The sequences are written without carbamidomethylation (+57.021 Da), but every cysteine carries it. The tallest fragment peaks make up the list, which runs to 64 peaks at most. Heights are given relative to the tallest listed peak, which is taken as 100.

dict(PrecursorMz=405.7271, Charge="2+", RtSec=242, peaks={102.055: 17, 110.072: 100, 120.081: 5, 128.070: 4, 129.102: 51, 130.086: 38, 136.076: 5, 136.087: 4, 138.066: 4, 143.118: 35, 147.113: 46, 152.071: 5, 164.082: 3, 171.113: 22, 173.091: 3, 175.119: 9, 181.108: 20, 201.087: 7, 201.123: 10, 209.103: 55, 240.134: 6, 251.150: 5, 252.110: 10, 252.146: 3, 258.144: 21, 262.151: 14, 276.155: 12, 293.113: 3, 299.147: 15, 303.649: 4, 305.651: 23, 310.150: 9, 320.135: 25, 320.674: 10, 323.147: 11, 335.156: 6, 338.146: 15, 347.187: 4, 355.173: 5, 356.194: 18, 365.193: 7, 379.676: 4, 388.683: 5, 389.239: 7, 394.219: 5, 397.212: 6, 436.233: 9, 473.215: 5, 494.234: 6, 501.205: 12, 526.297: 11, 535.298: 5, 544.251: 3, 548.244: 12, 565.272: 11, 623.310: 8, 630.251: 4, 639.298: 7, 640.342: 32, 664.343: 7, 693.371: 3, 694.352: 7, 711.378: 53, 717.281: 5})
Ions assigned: y1 147.113 | y2 276.155 | y3 389.239 | y4 526.297 | y5 640.342 | y5++ 320.674 | y6 711.378 | y6++ 356.194 | b2 171.113 | b5 535.298 | b6 664.343 | y1-H2O 129.102 | y1-NH3 130.086 | y2-H2O 258.144 | y5-NH3 623.310 | y6-H2O 693.371 | y6-NH3 694.352 | y6-H2O++ 347.187 | a2 143.118 | p-NH3++ 397.212 | int(HL) 251.150 | int(NH) 252.110 | int(ANH) 323.147 | int(NHL) 365.193 | int(ANHL) 436.233 | int(NHLE) 494.234 | imm(E) 102.055 | imm(H) 110.072
ID: VANHLEK
Reliability: 0.99
Modifications: none
Chemical formula: C35H59N11O11
Precursor error: +0.1 ppm
Share of listed intensity explained: 62%
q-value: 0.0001
Residues whose order the peaks leave open: none

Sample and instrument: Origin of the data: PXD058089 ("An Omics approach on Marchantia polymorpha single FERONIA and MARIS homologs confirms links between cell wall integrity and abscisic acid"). The sample was obtained from Marchantia polymorpha. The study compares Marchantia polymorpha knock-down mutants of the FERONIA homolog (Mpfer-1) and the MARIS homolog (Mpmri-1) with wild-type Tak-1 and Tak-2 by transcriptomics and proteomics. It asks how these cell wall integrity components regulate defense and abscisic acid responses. The digesting enzyme was trypsin. MS/MS on Q Exactive Plus, fragmentation by HCD.